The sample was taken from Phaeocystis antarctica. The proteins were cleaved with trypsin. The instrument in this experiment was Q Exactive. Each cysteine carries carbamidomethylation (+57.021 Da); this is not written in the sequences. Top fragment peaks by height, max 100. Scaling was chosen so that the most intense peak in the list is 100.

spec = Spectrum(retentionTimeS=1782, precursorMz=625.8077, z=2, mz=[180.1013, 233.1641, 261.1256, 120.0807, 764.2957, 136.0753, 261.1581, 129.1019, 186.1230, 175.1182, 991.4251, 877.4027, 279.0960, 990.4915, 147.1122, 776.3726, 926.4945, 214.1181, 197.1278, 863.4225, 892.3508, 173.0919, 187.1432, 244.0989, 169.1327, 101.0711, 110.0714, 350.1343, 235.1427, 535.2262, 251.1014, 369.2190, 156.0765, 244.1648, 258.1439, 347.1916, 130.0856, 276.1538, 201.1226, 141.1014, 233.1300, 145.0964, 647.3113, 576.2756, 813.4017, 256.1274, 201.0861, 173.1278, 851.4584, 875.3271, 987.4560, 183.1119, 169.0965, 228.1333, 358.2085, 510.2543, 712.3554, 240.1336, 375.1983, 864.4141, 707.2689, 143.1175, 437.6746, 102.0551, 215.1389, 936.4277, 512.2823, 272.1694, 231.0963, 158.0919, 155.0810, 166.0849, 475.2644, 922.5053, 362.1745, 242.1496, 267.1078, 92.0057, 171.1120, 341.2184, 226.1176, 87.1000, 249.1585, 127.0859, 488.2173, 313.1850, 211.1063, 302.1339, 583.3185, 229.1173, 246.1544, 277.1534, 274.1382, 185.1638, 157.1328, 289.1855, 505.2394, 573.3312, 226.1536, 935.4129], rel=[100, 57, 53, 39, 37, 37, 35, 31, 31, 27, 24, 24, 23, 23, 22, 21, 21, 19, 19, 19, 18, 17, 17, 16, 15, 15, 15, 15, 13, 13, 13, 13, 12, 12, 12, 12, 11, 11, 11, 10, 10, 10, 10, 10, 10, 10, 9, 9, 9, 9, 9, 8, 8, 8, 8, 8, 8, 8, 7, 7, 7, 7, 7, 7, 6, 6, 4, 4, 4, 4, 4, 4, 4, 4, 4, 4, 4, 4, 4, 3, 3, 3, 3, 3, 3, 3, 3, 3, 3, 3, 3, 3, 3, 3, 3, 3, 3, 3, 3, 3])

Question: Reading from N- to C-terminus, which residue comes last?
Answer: The residue is lysine (K).

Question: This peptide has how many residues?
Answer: Residues: 11.

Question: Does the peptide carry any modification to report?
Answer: Reportable modification: yes; oxidation on M2 and oxidation on M8.

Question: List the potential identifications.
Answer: IM[+15.9949]LTEAAM[+15.9949]NPK, probability 0.99

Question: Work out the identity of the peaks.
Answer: 102.0551 E immonium, 129.1019 y_1-18, 130.0856 y_1-17, 147.1122 y_1, 197.1278 b_2-64, 226.1536 y_2-18, 233.1300 a_2, 244.1648 y_2, 261.1256 b_2, 358.2085 y_3, 475.2644 b_4, 488.2173 y_4-17, 505.2394 y_4, 512.2823 y_5-64, 576.2756 y_5, 583.3185 y_6-64, 647.3113 y_6, 712.3554 y_7-64, 776.3726 y_7, 813.4017 y_8-64, 877.4027 y_8, 926.4945 y_9-64, 990.4915 y_9

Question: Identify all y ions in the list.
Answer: y1, y2, y3, y4, y5, y6, y7, y8 and y9.

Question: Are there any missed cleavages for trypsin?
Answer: It has none.